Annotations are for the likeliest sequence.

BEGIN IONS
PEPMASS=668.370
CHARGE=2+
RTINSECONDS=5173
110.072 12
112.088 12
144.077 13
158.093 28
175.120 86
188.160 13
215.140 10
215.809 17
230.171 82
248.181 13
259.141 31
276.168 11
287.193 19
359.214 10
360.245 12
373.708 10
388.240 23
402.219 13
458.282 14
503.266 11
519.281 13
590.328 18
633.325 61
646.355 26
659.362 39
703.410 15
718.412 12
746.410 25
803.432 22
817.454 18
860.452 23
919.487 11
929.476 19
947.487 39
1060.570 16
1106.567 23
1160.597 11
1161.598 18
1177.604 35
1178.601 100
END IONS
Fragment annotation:
y1 +R 175.120
y2 +T 276.168
y6 590.328
y7 +L 703.410
y8 +N 817.454
b1 +(tmt)-G 287.193
b2 +T 388.240
b3 +M 519.281
b4 +N 633.325
b5 +L 746.410
b6 +G 803.432
b7 +G 860.452
b8 +S 947.487
b9 +L 1060.570
y1-NH3 158.093
y2-NH3 259.141
b8-H2O 929.476
a2 360.245
a5 718.412
a8 919.487
prec-H2O^2 659.362
int. LT 215.140
Imm-R-NH3 112.088
intact tag 230.171
Top candidate: (tmt)-GTMNLGGSLTR
Confidence: high
Mods: a TMT 6/10/11-plex tag on the N-terminus
Formula: C52[13C]4H99N16[15N]O18S
Theoretical neutral mass: 1334.7179 Da
Matched intensity: 66%
Neutral mass: 1334.725 Da
Specificity: one end was not made by the enzyme
Order not fixed by the main ion series: none

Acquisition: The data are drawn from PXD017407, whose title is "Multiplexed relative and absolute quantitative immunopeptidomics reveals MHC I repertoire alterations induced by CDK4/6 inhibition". The sample originates from Homo sapiens. Sample details: strain: SK-MEL-28; material: cultured cells; extract: MHC class I immunoprecipitated peptides. Digestion: trypsin. Tandem mass spectra were obtained on Q Exactive HF by means of HCD fragmentation.